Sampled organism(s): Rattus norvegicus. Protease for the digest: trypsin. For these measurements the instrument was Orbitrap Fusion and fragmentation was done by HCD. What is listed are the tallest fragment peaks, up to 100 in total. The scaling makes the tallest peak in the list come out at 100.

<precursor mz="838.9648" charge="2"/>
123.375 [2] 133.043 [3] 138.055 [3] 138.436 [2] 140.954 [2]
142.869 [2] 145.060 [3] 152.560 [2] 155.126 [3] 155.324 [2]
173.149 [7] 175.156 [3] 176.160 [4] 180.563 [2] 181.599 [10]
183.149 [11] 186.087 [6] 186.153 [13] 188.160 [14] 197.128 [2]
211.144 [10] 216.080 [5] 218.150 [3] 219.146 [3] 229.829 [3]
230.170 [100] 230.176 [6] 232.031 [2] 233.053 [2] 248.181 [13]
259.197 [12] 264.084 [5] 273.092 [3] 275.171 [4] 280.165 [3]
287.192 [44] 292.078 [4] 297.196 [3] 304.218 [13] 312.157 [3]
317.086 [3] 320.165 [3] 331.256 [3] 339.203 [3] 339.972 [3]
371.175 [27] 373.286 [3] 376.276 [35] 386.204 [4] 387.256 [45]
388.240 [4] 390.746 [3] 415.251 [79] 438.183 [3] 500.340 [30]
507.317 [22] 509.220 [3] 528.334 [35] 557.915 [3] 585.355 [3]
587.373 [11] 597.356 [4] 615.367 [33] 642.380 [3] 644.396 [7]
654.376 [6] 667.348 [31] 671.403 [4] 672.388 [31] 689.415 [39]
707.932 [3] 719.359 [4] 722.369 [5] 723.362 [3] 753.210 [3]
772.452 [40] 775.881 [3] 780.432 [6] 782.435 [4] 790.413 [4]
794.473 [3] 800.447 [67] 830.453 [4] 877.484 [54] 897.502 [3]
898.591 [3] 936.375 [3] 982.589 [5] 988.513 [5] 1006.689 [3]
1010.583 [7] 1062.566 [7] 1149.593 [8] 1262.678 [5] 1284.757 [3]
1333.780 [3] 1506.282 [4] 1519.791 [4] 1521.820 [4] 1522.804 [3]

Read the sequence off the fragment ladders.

Given a precursor m/z of 838.9648 and a charge of 2+, the neutral mass equals 1675.915 Da.

From the C-terminus, the y series, with water plus one proton (19.018) as its origin:
y1 376.276: +357.258 = K(+229.16)
y2 507.317: +131.041 = M
y3 667.348: +160.031 = C(+57.02)
y4 780.432: +113.084 = L/I
y5 877.484: +97.052 = P
y7 1062.566: +185.082 = possibly A + N, or G + Q
y8 1149.593: +87.027 = S
y9 1262.678: +113.085 = L/I
Remainder from the last y ion to MH+: 414.24 = possibly A + N, or G + Q, after taking off the terminal +229.16

Beginning at a proton (1.007), read the b ions from the N-terminus:
b1 287.192: +286.185 = G with the terminal +229.16
b2 415.251: +128.059 = Q
b3 528.334: +113.083 = L/I
b4 615.367: +87.033 = S
b5 672.388: +57.021 = G
b6 800.447: +128.059 = Q
b7 897.502: +97.055 = P
b8 1010.583: +113.081 = L/I
Interval from the last b ion to the full peptide (MH+ less H2O): 648.33 = an unassigned stretch

The peptide comes out as [TMT6plex]-GQLSGQPLC[Carbamidomethyl]MK[TMT6plex], calculated mass 1675.916 Da. The masses do not tell L from I, so that choice is not read from the ladders.

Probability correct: 99%
Peak labels: 133.043 imm. C(cam); 145.060 int(SG); 183.149 int(PL-CO); 186.087 int(GQ); 211.144 int(PL); 230.170 intact tag; 259.197 a1+; 264.084 int(C[Carbamidomethyl]M-CO); 287.192 b1+; 292.078 int(C[Carbamidomethyl]M); 339.203 int(QPL); 371.175 int(PLC[Carbamidomethyl]); 376.276 y1+; 386.204 int(QLSG); 387.256 a2+; 415.251 b2+; 500.340 a3+; 507.317 y2+; 528.334 b3+; 587.373 a4+; 597.356 b4-H2O+; 615.367 b4+; 644.396 a5+; 654.376 b5-H2O+; 667.348 y3+; 672.388 b5+; 772.452 a6+; 780.432 y4+; 782.435 b6-H2O+; 800.447 b6+; 830.453 p-NH3++; 877.484 y5+; 897.502 b7+; 982.589 a8+; 988.513 y6-NH3+; 1010.583 b8+; 1062.566 y7+; 1149.593 y8+; 1262.678 y9+